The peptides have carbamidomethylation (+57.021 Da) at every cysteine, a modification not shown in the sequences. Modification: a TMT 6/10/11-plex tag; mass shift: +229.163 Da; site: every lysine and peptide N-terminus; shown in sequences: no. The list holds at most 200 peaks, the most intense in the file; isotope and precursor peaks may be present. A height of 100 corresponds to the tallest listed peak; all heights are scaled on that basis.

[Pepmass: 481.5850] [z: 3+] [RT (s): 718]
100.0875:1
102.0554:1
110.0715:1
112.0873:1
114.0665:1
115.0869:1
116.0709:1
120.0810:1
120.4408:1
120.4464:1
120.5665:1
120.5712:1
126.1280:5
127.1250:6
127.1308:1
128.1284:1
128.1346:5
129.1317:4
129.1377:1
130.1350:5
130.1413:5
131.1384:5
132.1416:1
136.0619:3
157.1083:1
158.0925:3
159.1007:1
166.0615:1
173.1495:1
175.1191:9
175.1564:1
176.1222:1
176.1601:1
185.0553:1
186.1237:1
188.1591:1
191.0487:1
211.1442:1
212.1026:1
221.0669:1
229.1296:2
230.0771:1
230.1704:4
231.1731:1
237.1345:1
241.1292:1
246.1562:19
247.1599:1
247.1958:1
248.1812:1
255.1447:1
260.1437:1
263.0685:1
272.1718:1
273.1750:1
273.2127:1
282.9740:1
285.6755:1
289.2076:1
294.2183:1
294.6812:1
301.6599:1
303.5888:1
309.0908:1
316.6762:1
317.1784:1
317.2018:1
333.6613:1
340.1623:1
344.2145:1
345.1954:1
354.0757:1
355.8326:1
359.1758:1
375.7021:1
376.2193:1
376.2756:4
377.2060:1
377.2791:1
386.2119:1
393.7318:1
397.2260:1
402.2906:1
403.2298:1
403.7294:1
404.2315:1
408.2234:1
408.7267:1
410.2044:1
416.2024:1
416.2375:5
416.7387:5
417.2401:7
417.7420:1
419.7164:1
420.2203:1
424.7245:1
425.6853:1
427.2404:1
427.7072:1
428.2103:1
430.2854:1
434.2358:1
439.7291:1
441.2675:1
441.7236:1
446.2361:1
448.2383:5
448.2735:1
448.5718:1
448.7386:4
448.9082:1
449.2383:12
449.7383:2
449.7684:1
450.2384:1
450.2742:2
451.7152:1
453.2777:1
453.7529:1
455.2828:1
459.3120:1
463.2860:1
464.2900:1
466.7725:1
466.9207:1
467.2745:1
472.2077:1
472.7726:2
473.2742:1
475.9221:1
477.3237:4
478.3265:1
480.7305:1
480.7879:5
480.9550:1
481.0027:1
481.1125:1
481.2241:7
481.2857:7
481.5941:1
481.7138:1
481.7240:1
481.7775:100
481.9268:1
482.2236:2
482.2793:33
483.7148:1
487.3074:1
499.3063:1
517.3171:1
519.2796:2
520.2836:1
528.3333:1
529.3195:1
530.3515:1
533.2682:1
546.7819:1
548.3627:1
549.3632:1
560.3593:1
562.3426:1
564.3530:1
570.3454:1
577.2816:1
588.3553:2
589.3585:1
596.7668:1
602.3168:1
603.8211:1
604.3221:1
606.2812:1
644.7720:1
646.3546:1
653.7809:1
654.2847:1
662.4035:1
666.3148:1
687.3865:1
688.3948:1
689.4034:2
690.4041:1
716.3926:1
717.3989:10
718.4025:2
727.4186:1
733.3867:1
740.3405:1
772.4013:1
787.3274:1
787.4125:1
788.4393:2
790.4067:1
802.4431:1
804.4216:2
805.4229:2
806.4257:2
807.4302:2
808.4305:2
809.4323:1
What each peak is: 376.28 = y(1) +K | 477.32 = y(2) +T | 548.36 = y(3) +A | 662.40 = y(4) +N | 377.21 = b(1) +M[Oxidation] | 448.24 = b(2) +A | 519.28 = b(3) +A | 666.31 = b(4) +M[Oxidation] | 459.31 = y(2)-H2O | 530.35 = y(3)-H2O | 455.28 = b(3)-CH4SO | 602.32 = b(4)-CH4SO | 230.17 = whole tag | 126.13 = reporter | 127.13 = reporter | 127.13 = reporter | 128.13 = reporter | 128.13 = reporter | 129.13 = reporter | 129.14 = reporter | 130.14 = reporter | 130.14 = reporter | 131.14 = reporter | 132.14 = reporter isotope | 231.17 = whole tag isotope | 377.28 = y(1) isotope | 478.33 = y(2) isotope | 520.28 = b(3) isotope | 549.36 = y(3) isotope
Ranking:
- M[Oxidation]AAM[Oxidation]DNATK (confidence 90%)
Elemental formula: C53[13C]8H105N13[15N]2O20S2 | Monoisotopic mass: 1441.7311 Da | Precursor mass error: +1.4 ppm | Share of listed intensity explained: 16% | Bonds covered: 8 of 8 | Species: Oceanidesulfovibrio marinus | Precursor neutral mass: 1441.733 Da | Stretches of unproven order: none

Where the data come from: Species: Oceanidesulfovibrio marinus. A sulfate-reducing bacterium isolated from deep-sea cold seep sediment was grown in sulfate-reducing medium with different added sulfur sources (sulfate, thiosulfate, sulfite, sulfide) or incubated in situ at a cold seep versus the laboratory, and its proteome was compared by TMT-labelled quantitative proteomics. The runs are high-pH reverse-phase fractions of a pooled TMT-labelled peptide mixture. Sample details: run type: fraction series; strain: CS1; material: cells. Digest: trypsin. Acquisition details: instrument Q Exactive Plus, fragmentation HCD.